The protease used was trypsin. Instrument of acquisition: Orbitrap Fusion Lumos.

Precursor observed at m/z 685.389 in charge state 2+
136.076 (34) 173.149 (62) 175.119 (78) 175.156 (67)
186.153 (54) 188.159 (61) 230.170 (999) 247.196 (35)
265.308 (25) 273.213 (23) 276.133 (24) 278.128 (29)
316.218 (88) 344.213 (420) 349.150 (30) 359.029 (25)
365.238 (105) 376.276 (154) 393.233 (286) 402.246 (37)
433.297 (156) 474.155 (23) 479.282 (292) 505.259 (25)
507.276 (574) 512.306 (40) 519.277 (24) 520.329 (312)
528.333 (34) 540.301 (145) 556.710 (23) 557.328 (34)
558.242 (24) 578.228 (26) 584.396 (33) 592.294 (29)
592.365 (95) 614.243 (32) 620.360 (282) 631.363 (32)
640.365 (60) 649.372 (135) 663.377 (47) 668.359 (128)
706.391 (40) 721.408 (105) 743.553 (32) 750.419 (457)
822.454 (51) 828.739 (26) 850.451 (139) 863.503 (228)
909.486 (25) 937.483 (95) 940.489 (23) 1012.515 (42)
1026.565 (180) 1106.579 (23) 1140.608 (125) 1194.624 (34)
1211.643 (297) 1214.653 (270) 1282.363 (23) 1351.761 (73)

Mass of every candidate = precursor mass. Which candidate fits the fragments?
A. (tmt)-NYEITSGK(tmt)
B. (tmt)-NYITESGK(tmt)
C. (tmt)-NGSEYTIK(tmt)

Answer: B

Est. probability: 0.99
Peak annotations: 136.076 Imm-Y; 230.170 cleaved tag; 316.218 a1; 344.213 b1; 376.276 y1; 433.297 y2; 479.282 a2; 507.276 b2; 520.329 y3; 592.365 a3; 620.360 b3; 631.363 y4-18; 649.372 y4; 721.408 b4; 750.419 y5; 822.454 a5; 850.451 b5; 863.503 y6; 909.486 a6; 937.483 b6; 1026.565 y7